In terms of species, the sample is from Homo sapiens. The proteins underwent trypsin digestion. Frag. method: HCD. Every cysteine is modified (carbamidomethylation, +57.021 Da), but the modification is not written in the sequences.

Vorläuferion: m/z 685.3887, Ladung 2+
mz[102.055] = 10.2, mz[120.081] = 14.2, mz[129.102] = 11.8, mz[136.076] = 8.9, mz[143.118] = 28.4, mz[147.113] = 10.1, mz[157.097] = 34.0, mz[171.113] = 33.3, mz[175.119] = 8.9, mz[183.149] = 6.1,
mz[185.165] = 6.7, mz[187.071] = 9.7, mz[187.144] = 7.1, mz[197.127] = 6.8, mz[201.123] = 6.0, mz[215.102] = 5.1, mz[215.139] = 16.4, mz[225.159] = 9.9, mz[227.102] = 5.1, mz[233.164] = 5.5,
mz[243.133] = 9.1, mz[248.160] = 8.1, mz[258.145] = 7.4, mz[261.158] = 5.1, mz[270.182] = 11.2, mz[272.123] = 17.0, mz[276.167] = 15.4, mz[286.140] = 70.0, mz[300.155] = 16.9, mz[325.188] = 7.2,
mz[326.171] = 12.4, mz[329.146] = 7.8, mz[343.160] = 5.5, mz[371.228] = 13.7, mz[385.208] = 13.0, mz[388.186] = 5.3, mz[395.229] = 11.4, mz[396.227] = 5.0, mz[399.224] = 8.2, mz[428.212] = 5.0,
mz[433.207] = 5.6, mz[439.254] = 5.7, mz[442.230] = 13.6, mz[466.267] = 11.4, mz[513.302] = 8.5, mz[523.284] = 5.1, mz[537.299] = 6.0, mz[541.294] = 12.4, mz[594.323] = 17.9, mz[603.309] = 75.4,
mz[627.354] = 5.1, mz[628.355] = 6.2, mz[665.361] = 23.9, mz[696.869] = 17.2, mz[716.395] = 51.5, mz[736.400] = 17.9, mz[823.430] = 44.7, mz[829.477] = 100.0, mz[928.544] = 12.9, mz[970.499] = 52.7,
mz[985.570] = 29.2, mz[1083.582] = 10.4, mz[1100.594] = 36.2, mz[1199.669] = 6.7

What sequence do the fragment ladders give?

The precursor is at m/z 685.3887, its charge is 2+, and its neutral mass is 1368.763 Da.

In the y series, reading runs from the C-terminus and begins at water plus a proton (19.018):
y1 175.119: +156.101 = R
y2 276.167: +101.048 = T
y(n) 603.309: +327.142 = a gap that this step does not resolve
y(n) 716.395: +113.086 = L/I
y(n) 829.477: +113.082 = L/I
y(n) 928.544: +99.067 = V
y(n) 985.570: +57.026 = G
y(n) 1100.594: +115.024 = possibly D
y(n) 1199.669: +99.075 = V
Remaining mass between the last y ion and MH+: 170.10 = a mass that would fit A + V, or G + L/I

b series (read from the N-terminus; start 1.007, a proton):
b2 171.113: +170.106 = a mass that would fit A + V, or G + L/I
b3 270.182: +99.069 = V
b4 385.208: +115.026 = possibly D
b5 442.230: +57.022 = G
b6 541.294: +99.064 = V

Together the steps give {170.106}V{115.026}GVLL{327.142}TR, with each open stretch written as its mass. Any L could be I.

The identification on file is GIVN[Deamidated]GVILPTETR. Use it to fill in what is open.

- GI: calculated 170.106, observed 170.106
- N[Deamidated]: calculated 115.027, observed 115.026
- PTE: calculated 327.143, observed 327.142
The peptide's calculated mass is 1368.761 Da.

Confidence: firm
What each peak is: 102.055 imm. E | 129.102 int GV-CO | 143.118 a2+ | 157.097 int GV | 171.113 b2+ | 175.119 y1+ | 215.102 int VN[Deamidated] | 270.182 b3+ | 272.123 int VN[Deamidated]G | 276.167 y2+ | 385.208 b4+ | 388.186 y3-NH3+ | 442.230 b5+ | 513.302 a6+ | 523.284 b6-H2O+ | 541.294 b6+ | 603.309 y5+ | 716.395 y6+ | 829.477 y7+ | 928.544 y8+ | 985.570 y9+ | 1100.594 y10+ | 1199.669 y11+